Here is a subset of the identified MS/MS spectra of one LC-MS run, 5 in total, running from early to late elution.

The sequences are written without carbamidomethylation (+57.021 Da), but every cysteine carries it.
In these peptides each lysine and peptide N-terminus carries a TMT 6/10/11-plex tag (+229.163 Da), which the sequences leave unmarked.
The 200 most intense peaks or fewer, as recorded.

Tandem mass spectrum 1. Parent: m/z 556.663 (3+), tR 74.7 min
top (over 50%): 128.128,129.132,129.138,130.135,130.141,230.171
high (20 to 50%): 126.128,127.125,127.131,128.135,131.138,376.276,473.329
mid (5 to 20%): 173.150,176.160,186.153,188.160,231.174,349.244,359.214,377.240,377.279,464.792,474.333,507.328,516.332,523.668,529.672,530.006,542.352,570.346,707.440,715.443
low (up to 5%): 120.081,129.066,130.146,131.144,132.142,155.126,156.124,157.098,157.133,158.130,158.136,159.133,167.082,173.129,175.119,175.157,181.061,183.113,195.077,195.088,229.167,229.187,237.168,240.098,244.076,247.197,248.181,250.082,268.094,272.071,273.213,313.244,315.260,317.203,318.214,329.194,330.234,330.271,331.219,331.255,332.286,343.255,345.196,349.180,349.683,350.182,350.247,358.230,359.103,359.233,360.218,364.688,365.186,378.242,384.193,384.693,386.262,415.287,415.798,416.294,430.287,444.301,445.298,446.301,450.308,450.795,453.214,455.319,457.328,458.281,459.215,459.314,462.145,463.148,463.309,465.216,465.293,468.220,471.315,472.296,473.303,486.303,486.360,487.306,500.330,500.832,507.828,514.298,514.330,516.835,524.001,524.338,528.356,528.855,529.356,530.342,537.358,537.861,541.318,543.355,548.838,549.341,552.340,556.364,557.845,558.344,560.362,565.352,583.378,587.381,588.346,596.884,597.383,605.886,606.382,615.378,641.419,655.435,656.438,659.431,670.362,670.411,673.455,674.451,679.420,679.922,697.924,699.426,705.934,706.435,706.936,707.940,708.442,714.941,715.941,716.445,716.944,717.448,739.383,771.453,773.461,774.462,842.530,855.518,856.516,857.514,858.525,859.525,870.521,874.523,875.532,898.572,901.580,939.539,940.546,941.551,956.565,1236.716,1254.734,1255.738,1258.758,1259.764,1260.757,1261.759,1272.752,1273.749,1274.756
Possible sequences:
#1 FHGKVS[Phospho]PK with an M+1 precursor, probability 0.99
Explained intensity: 67%
Marked peaks: 230.17: intact tag, 128.13: reporter ion, 129.14: reporter ion, 130.14: reporter ion, 130.14: reporter ion, 129.13: reporter ion, 131.14: reporter ion, 127.13: reporter ion, 128.14: reporter ion, 127.13: reporter ion, 126.13: reporter ion, 473.33: y2, 376.28: y1, 231.17: intact tag iso1, 377.24: b1, 474.33: y2 iso1, 349.24: a1, 542.35: y3-H3PO4, 377.28: y1 iso1, 523.67: parent-H3PO4 3+, 464.79: b4 2+, 524.00: parent-H3PO4 3+ iso1, 514.30: b2, 528.36: y6-H3PO4 2+, 641.42: y4-H3PO4, 596.88: y7-H3PO4 2+, 237.17: y2 2+, 486.30: a2, 514.33: b5 2+, 465.29: b4 2+ iso1, 597.38: y7-H3PO4 2+ iso1, 524.34: parent-H3PO4 3+ iso2, 131.14: reporter ion, 528.86: y6-H3PO4 2+ iso1, 378.24: b1 iso1, 529.36: y6-H3PO4 2+ iso2, 132.14: reporter ion iso1, 120.08: immonium F, 487.31: a2 iso1, 543.36: y3-H3PO4 iso1, 350.25: a1 iso1, 130.15: reporter ion, 455.32: y2-H2O

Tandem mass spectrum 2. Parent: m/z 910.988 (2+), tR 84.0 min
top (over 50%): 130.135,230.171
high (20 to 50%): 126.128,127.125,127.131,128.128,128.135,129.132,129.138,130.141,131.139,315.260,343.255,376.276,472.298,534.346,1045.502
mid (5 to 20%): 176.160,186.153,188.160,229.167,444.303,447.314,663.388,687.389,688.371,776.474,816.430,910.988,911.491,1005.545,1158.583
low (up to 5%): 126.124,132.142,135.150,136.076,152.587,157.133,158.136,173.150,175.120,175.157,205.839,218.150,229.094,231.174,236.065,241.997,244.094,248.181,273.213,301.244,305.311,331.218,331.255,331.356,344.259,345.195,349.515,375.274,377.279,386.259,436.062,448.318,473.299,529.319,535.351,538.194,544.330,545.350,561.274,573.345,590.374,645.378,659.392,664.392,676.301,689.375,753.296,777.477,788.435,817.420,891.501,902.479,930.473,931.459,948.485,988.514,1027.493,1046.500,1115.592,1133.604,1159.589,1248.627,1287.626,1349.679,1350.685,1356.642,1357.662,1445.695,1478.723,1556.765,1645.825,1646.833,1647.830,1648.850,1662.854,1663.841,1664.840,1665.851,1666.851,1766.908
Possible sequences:
#1 IETNENN[Deamidated]LESAK, probability 0.99
Explained intensity: 87%
Marked peaks: 230.17: intact tag, 130.14: reporter ion, 129.14: reporter ion, 127.13: reporter ion, 130.14: reporter ion, 128.13: reporter ion, 128.14: reporter ion, 126.13: reporter ion, 129.13: reporter ion, 131.14: reporter ion, 127.13: reporter ion, 376.28: y1, 315.26: a1, 534.35: y3, 343.26: b1, 1045.50: b7, 472.30: b2, 910.99: parent 2+, 447.31: y2, 776.47: y5, 663.39: y4, 911.49: parent 2+ iso1, 444.30: a2, 687.39: b4, 1158.58: b8, 1005.55: y7, 816.43: b5, 902.48: parent-NH3 2+, 1046.50: b7 iso1, 231.17: intact tag iso1, 573.35: b3, 1287.63: b9, 930.47: b6, 891.50: y6, 788.44: a5, 645.38: y4-H2O, 659.39: a4, 1159.59: b8 iso1, 1349.68: y10, 535.35: y3 iso1, 777.48: y5 iso1, 1478.72: y11, 244.09: int. NE, 473.30: b2 iso1, 1248.63: y9, 545.35: a3, 988.51: y7-NH3, 377.28: y1 iso1, 126.12: reporter ion, 448.32: y2 iso1, 664.39: y4 iso1, 1356.64: b10-H2O, 1350.69: y10 iso1, 1445.70: b11, 344.26: b1 iso1, 1027.49: b7-H2O, 132.14: reporter ion iso1

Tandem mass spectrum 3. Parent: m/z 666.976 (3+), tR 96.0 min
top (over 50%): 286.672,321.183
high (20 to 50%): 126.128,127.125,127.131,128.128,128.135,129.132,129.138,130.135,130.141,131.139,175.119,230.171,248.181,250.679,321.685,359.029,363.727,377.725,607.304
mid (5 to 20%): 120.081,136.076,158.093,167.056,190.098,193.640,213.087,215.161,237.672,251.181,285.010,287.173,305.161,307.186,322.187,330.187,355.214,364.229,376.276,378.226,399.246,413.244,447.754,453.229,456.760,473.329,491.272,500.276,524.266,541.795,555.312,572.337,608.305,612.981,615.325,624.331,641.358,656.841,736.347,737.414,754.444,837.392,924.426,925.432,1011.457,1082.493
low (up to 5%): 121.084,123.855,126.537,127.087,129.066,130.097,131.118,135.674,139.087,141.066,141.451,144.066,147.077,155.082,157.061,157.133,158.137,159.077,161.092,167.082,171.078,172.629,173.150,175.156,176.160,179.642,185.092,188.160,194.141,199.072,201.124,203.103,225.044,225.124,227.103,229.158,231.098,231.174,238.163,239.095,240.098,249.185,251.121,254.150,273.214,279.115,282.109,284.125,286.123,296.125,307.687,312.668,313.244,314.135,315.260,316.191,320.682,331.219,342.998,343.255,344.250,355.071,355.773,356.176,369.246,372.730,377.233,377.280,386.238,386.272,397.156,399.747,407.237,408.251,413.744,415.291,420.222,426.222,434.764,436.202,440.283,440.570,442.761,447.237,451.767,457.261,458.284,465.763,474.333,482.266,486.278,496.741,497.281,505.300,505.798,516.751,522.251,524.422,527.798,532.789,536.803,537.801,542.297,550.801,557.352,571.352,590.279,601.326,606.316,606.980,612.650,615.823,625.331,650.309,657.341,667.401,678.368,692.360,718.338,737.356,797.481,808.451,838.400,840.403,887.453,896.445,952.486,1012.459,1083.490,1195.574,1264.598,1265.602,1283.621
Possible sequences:
#1 RADS[Phospho]LASSTEM[Oxidation]AMFR with an M+1 precursor, probability 0.95
Explained intensity: 62%
Marked peaks: 321.18: b4-H3PO4 2+, 286.67: b3 2+, 230.17: intact tag, 129.14: reporter ion, 175.12: y1, 130.14: reporter ion, 128.13: reporter ion, 129.13: reporter ion, 130.14: reporter ion, 131.14: reporter ion, 127.13: reporter ion, 128.14: reporter ion, 127.13: reporter ion, 126.13: reporter ion, 607.30: y5-CH4SO, 377.73: b5-H3PO4 2+, 321.69: b4-H3PO4 2+ iso1, 120.08: immonium F, 1011.46: y9-CH4SO, 736.35: y6-CH4SO, 305.16: y2-NH3, 572.34: b3, 524.27: y4, 924.43: y8-CH4SO, 193.64: b1 2+, 413.24: b6-H3PO4 2+, 158.09: y1-NH3, 837.39: y7-CH4SO, 555.31: b3-NH3, 615.33: b10-H3PO4 2+, 287.17: b3 2+ iso1, 378.23: b5-H3PO4 2+ iso1, 608.31: y5-CH4SO iso1, 453.23: y3, 641.36: b4-H3PO4, 1082.49: y10-CH4SO, 322.19: b4-H3PO4 2+ iso2, 456.76: b7-H3PO4 2+, 500.28: b8-H3PO4 2+, 213.09: int. TE-H2O, 925.43: y8-CH4SO iso1, 754.44: b5-H3PO4, 440.28: b2-NH3, 1012.46: y9-CH4SO iso1, 838.40: y7-CH4SO iso1, 436.20: y3-NH3, 229.16: b2 2+, 615.82: b10-H3PO4 2+ iso1, 1195.57: y11-CH4SO, 159.08: int. AS, 279.12: int. MF, 413.74: b6-H3PO4 2+ iso1, 550.80: b9-H3PO4 2+, 231.17: intact tag iso1, 203.10: int. TE-CO, 737.36: y6-CH4SO iso1, 141.07: int. AS-H2O, 1083.49: y10-CH4SO iso1, 386.27: b1, 496.74: b7-H2O 2+, 121.08: immonium F iso1, 231.10: int. TE, 457.26: b7-H3PO4 2+ iso1, 251.12: int. MF-CO, 194.14: b1 2+ iso1

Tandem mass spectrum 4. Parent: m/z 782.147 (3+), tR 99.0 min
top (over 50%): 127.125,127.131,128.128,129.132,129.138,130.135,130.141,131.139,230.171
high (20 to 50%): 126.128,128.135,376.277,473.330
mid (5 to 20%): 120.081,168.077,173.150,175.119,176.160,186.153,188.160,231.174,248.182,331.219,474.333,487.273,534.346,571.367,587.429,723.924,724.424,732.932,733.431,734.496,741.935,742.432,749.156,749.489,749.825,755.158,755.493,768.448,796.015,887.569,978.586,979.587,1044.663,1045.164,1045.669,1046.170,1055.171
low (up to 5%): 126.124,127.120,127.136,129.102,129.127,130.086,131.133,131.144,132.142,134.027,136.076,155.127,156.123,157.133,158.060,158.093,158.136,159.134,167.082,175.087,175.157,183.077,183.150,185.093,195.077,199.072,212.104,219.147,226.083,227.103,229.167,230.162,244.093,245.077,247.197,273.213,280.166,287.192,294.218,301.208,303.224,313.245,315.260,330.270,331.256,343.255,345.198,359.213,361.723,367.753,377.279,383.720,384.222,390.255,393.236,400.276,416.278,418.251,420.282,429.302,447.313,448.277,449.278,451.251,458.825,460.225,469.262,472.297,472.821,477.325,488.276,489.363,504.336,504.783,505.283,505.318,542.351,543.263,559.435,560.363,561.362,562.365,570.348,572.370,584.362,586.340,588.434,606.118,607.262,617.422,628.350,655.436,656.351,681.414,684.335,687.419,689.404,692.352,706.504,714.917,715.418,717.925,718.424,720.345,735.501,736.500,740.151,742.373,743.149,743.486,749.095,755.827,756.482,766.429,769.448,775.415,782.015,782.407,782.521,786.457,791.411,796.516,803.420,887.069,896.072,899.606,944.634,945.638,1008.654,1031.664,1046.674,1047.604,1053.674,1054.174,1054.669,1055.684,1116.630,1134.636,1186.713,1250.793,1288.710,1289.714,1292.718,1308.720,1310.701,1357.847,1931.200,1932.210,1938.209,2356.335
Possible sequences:
#1 KFPISTTKIS[Phospho]PK with an M+1 precursor, probability 0.90
Explained intensity: 65%
Marked peaks: 230.17: intact tag, 129.14: reporter ion, 128.13: reporter ion, 130.14: reporter ion, 127.13: reporter ion, 127.13: reporter ion, 129.13: reporter ion, 130.14: reporter ion, 131.14: reporter ion, 126.13: reporter ion, 128.14: reporter ion, 473.33: y2, 376.28: y1, 749.49: parent-H3PO4 3+ iso1, 120.08: immonium F, 587.43: b1, 749.16: parent-H3PO4 3+, 734.50: b2, 749.83: parent-H3PO4 3+ iso2, 474.33: y2 iso1, 231.17: intact tag iso1, 887.57: b10-H3PO4 2+ iso1, 796.02: b8 2+, 887.07: b10-H3PO4 2+, 706.50: a2, 377.28: y1 iso1, 655.44: y4-H3PO4, 796.52: b8 2+ iso1, 542.35: y3-H3PO4, 561.36: int. TTK iso1, 559.44: a1, 944.63: b4, 560.36: int. TTK, 735.50: b2 iso1, 562.37: int. TTK iso2, 131.14: reporter ion, 129.13: reporter ion, 472.82: b4 2+, 126.12: reporter ion, 132.14: reporter ion iso1, 367.75: b2 2+, 588.43: b1 iso1, 586.34: y11 3+, 756.48: y10-H3PO4 2+, 1031.66: b5, 127.14: reporter ion, 131.13: reporter ion, 416.28: b3 2+, 294.22: b1 2+, 127.12: reporter ion, 736.50: b2 iso2, 945.64: b4 iso1

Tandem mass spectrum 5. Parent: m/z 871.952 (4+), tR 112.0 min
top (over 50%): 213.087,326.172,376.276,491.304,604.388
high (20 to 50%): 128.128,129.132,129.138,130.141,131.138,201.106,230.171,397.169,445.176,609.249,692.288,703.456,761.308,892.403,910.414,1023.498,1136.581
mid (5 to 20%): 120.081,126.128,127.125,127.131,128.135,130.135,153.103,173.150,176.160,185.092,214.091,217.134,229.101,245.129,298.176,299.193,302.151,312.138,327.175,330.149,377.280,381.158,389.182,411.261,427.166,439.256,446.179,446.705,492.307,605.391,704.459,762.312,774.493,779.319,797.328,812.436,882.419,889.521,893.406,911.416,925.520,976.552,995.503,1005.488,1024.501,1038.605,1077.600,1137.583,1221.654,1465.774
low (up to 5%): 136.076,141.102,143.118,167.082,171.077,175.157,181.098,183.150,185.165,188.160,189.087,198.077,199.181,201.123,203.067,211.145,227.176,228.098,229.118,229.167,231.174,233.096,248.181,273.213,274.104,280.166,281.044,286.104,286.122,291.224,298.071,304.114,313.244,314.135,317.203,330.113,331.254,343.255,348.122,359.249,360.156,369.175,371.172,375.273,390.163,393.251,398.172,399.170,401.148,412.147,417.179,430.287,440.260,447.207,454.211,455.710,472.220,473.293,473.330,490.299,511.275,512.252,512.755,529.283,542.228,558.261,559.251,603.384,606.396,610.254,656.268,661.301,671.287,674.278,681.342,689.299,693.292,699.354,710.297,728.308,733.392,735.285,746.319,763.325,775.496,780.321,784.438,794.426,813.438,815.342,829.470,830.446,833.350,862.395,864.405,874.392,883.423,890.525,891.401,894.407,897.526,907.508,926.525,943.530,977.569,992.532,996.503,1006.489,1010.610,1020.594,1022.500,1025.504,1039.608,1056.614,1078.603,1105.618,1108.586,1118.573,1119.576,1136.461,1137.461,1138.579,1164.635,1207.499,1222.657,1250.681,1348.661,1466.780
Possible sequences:
#1 S[Phospho]PDTSLLLPDLLPMTDPFGSTSDAVIDK with an M+1 precursor, probability 0.99
Explained intensity: 81%
Marked peaks: 376.28: y1, 213.09: int. PD, 604.39: y3, 326.17: int. LPD, 491.30: y2, 230.17: intact tag, 1023.50: b7, 892.40: b6-H2O, 445.18: int. PMTD, 397.17: b1, 131.14: reporter ion, 130.14: reporter ion, 1136.58: b8, 703.46: y4, 129.13: reporter ion, 910.41: b6, 129.14: reporter ion, 128.13: reporter ion, 609.25: b3, 201.11: int. PM-CO, 692.29: b4-H2O, 229.10: int. PM, 774.49: y5, 128.14: reporter ion, 779.32: b5-H2O, 185.09: int. PD-CO, 130.14: reporter ion, 217.13: int. PF-CO, 127.13: reporter ion, 1024.50: b7 iso1, 126.13: reporter ion, 605.39: y3 iso1, 925.52: b7-H3PO4, 127.13: reporter ion, 1137.58: b8 iso1, 893.41: b6-H2O iso1, 302.15: int. PFG, 377.28: y1 iso1, 120.08: immonium F, 1038.61: b8-H3PO4, 492.31: y2 iso1, 439.26: int. LLPD, 245.13: int. PF, 976.55: y7, 330.15: int. PMT, 812.44: b6-H3PO4, 889.52: y6, 327.18: int. LPD iso1, 911.42: b6 iso1, 1221.65: y10, 995.50: a7, 214.09: int. PD iso1, 1465.77: y12, 704.46: y4 iso1, 797.33: b5, 1005.49: b7-H2O, 446.18: int. PMTD iso1, 389.18: int. PFGS, 882.42: a6, 1077.60: y8, 312.14: int. PMT-H2O, 1039.61: b8-H3PO4 iso1, 211.15: int. LP, 926.53: b7-H3PO4 iso1, 511.28: b3-H3PO4, 171.08: int. TS-H2O, 775.50: y5 iso1, 183.15: int. LP-CO, 693.29: b4-H2O iso1, 1466.78: y12 iso1, 542.23: int. PMTDP, 274.10: int. SDA, 199.18: int. LL-CO, 348.12: int. MTD, 610.25: b3 iso1, 710.30: b4, 699.35: b5-H3PO4, 1118.57: b8-H2O, 231.17: intact tag iso1, 229.12: int. DL, 780.32: b5-H2O iso1, 201.12: int. SL, 1108.59: a8, 1348.66: b10, 1222.66: y10 iso1, 883.42: a6 iso1, 890.53: y6 iso1, 689.30: int. PMTDPF, 189.09: int. TS, 398.17: b1 iso1, 1164.64: y9, 360.16: int. DPF, 1025.50: b7 iso2, 286.10: int. DTS-H2O, 813.44: b6-H3PO4 iso1, 203.07: int. SD, 733.39: y12 2+, 996.50: a7 iso1, 227.18: int. LL, 894.41: b6-H2O iso2, 1250.68: b10-H3PO4, 304.11: int. DTS, 417.18: int. DPFG, 314.14: int. PDT, 330.11: int. MTD-H2O, 369.18: a1, 233.10: int. MT, 359.25: y1-NH3, 1006.49: b7-H2O iso1, 1119.58: b8-H2O iso1, 1138.58: b8 iso2, 606.40: y3 iso2, 1078.60: y8 iso1, 473.29: y2-H2O, 440.26: int. LLPD iso1

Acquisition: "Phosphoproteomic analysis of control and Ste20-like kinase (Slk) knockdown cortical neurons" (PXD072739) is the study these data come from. Species of origin: Mus musculus. The study asks which phosphorylation sites in mouse cortical neurons depend on the kinase SLK. Cultured neurons were transduced with control or shRNA against Slk lentivirus (5 replicates each), TMT10plex-labelled, combined, phospho-enriched and fractionated, so each run holds all conditions mixed. The sample was digested using trypsin. Mass spectrometer Q Exactive, fragmentation HCD.